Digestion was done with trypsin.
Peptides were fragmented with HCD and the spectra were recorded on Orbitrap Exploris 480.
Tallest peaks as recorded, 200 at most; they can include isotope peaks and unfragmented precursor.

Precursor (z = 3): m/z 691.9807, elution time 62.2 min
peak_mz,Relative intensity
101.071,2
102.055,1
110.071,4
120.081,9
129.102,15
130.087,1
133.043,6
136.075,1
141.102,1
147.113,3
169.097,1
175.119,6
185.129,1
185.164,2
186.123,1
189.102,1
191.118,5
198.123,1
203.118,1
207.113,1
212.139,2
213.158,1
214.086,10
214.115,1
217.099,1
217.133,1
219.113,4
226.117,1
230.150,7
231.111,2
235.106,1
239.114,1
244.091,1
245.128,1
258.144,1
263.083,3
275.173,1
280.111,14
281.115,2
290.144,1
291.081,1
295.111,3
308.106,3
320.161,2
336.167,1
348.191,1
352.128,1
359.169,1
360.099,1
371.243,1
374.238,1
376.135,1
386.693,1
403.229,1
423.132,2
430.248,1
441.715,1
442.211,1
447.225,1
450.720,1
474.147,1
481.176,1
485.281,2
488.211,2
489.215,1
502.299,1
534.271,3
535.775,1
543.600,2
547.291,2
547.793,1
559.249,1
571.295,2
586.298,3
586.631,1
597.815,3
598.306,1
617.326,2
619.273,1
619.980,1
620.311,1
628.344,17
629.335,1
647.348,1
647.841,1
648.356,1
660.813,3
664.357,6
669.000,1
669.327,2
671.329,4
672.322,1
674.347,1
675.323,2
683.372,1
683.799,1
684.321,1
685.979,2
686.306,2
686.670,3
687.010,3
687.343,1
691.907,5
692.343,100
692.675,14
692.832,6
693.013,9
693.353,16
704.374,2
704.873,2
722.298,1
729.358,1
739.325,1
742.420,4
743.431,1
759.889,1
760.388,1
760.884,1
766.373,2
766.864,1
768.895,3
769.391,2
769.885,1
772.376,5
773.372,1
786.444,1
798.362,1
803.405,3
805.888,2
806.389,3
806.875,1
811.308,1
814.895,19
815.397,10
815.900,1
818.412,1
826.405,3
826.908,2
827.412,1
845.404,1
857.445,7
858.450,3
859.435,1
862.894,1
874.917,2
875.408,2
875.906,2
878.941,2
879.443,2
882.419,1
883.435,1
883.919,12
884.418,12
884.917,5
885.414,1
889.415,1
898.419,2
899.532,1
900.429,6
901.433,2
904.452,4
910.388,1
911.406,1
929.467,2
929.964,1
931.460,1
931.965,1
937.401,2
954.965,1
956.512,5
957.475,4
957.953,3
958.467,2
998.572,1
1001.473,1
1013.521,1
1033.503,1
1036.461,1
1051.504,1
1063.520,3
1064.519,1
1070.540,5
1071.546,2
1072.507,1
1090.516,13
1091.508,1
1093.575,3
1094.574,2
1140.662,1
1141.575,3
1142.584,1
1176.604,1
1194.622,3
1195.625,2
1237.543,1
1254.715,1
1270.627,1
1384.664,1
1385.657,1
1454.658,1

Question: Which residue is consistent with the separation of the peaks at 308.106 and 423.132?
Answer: The peaks are 115.026 apart, matching aspartate (D) with residue mass 115.027.

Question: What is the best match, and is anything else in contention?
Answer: C(cam)FDDENVTHVDGSINPVR
Match probability: 0.99

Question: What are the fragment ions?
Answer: 280.111 [a2], 883.919 [y16^2], 884.418 [y16^2+i], 120.081 [immonium F], 857.445 [y8], 175.119 [y1], 133.043 [a1], 956.512 [y9], 884.917 [y16^2+2i], 110.071 [immonium H], 742.420 [y7], 826.405 [y15^2], 1093.575 [y10], 858.450 [y8+i], 1194.622 [y11], 768.895 [y14^2], 308.106 [b2], 597.815 [y11^2], 875.408 [y16-17^2], 826.908 [y15^2+i], 547.291 [y10^2], 704.374 [y13^2], 281.115 [a2+i], 423.132 [b3], 704.873 [y13^2+i], 1195.625 [y11+i], 769.391 [y14^2+i], 875.906 [y16-17^2+i], 1094.574 [y10+i], 685.979 [precursor-18^3], 874.917 [y16-18^2], 485.281 [y4], 827.412 [y15^2+2i], 547.793 [y10^2+i], 1176.604 [y11-18], 760.388 [y14-18^2+i], 647.348 [y12^2], 885.414 [y16^2+3i], 759.889 [y14-18^2], 258.144 [int GSI], 102.055 [immonium E], 371.243 [y3], 474.147 [int DDEN], 186.123 [y3^2], 760.884 [y14-18^2+2i]
Likely co-fragmented peptide: AFTKPFNEAGIQTHMLDR (3+, m/z 692.68): 219.113 [b2], 290.144 [y2], 320.161 [b3], 403.229 [y3], 534.271 [y4], 671.329 [y5], 772.376 [y6], 1013.521 [y8], 1063.520 [b10], 1070.540 [y9], 1141.575 [y10], 1270.627 [y11], 1384.664 [y12]